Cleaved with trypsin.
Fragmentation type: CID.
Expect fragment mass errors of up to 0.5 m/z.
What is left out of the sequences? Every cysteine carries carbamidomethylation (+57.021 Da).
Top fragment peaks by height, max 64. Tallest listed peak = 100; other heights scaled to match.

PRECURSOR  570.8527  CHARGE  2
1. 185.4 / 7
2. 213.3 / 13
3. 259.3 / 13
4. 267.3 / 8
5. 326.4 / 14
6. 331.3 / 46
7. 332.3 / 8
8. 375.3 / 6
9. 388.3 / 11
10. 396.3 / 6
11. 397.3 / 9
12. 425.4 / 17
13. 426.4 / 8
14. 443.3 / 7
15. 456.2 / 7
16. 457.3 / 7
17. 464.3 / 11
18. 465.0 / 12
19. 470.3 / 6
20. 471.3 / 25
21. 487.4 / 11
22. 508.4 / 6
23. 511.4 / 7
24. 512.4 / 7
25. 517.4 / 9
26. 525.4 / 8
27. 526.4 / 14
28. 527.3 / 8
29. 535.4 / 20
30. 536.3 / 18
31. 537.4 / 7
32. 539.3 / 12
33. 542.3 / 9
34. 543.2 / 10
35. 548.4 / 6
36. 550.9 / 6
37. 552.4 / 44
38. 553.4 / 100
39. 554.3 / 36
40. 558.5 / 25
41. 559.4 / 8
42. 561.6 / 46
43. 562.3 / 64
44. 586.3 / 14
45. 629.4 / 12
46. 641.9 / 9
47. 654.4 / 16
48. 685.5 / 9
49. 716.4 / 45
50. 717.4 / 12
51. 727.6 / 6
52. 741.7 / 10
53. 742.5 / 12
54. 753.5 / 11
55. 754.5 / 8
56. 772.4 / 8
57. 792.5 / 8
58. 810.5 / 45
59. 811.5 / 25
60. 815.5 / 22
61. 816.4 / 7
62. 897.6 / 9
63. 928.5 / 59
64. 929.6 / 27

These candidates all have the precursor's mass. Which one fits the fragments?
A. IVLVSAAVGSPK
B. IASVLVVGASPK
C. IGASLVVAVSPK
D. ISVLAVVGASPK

IVLVSAAVGSPK, candidate A. Number of matched b and y ions: 17 for A, 5 for B, 3 for C and 5 for D.

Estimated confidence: high, 99%
Annotated peaks: 185.4 a2+; 213.3 b2+; 326.4 b3+; 331.3 y3+; 388.3 y4+; 397.3 a4+; 425.4 b4+; 465.0 y10++; 470.3 y5-NH3+; 487.4 y5+; 558.5 y6+; 559.4 y6+ M+1; 561.6 parent-H2O++; 629.4 y7+; 654.4 b7+; 716.4 y8+; 717.4 y8+ M+1; 753.5 b8+; 792.5 b9-H2O+; 810.5 b9+; 811.5 b9+ M+1; 815.5 y9+; 816.4 y9+ M+1; 897.6 b10+; 928.5 y10+; 929.6 y10+ M+1